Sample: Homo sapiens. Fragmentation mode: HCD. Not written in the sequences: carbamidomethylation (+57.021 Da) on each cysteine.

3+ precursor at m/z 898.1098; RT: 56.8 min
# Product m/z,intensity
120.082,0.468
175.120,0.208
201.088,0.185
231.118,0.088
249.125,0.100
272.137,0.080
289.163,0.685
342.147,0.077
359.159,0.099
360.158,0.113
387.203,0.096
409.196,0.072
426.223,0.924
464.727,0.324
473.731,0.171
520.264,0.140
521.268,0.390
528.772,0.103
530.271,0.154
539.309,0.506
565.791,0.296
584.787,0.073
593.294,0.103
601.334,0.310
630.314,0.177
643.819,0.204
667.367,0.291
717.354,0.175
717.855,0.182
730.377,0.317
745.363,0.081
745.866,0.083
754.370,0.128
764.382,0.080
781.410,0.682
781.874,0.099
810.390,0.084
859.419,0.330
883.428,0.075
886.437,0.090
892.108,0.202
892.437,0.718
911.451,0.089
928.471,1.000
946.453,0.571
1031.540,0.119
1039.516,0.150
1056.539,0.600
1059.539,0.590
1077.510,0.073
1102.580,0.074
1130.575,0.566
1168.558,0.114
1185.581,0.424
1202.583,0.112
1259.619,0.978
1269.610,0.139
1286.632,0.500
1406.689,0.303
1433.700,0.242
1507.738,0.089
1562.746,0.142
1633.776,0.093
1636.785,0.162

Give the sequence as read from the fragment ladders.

Precursor m/z 898.1098, charge 3+, neutral mass 2691.308 Da.

y ions in order from the C-terminus, measured from water plus a proton (19.018):
y1 175.120: +156.102 = R
y2 289.163: +114.043 = N
y3 426.223: +137.060 = H
y4 539.309: +113.086 = L/I
y5 667.367: +128.058 = Q
y6 781.410: +114.043 = N
y8 1056.539: +275.129 = a gap, perhaps F + Q, or K + M(+15.99)
y9 1185.581: +129.042 = E
y10 1286.632: +101.051 = T
y11 1433.700: +147.068 = F
y12 1562.746: +129.046 = E
y13 1633.776: +71.030 = A
Subtracting the last y ion from MH+: 1058.54 = a stretch of undetermined residues

b ions, from the N-terminus, starting at a proton (1.007):
b? 387.203: +386.196 = a stretch of undetermined residues
b? 601.334: +214.131 = a gap, perhaps L/I + T
b? 730.377: +129.043 = E
b? 859.419: +129.042 = E
b? 946.453: +87.034 = S
b? 1059.539: +113.086 = L/I
b? 1130.575: +71.036 = A
b? 1259.619: +129.044 = E
b? 1406.689: +147.070 = F
b? 1507.738: +101.049 = T
b? 1636.785: +129.047 = E

Putting the steps together: [386.196 Da][214.131 Da]EESLAEFTE[275.129 Da]NQLHNR. This is not a full sequence. L = Leu or Ile.

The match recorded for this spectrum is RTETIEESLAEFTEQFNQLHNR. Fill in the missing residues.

The gap of 386.196 is RTE, calculated 386.191.
The gap of 214.131 is TI, calculated 214.132.
The gap of 275.129 is QF, calculated 275.127.
Total: 2691.289 Da calculated, 2691.308 Da from the precursor.

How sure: 99%
Annotated peaks:
ion	m/z
y_1	175.120
y_2	289.163
y_3	426.223
y_4	539.309
y_5	667.367
y_6	781.410
y_8	1056.539
y_8^2+	528.772
y_9	1185.581
y_9^2+	593.294
y_10	1286.632
y_10^2+	643.819
y_11	1433.700
y_11^2+	717.354
y_12	1562.746
y_12^2+	781.874
y_13	1633.776
b_3	387.203
b_5	601.334
b_6	730.377
b_7	859.419
b_8	946.453
b_8^2+	473.731
b_9	1059.539
b_9^2+	530.271
b_10	1130.575
b_10^2+	565.791
b_11	1259.619
b_11^2+	630.314
b_12	1406.689
b_13	1507.738
b_13^2+	754.370
b_14	1636.785
b_18^2+	1077.510
b_20^2+	1202.583
y_2-17	272.137
y_3-17	409.196
y_6-17	764.382
y_7-17	911.451
y_8-17	1039.516
y_8-17^2+	520.264
y_9-17	1168.558
y_9-17^2+	584.787
y_10-17	1269.610
b_8-18^2+	464.727
b_9-18^2+	521.268
b_13-18^2+	745.363
a_9	1031.540
a_10	1102.580
parent-18^3+	892.108
parent-17^3+	892.437
internal-AE	201.088
internal-FT	249.125
internal-TEQ	359.159
Imm-F	120.082
y_11^2+ iso1	717.855
b_13-18^2+ iso1	745.866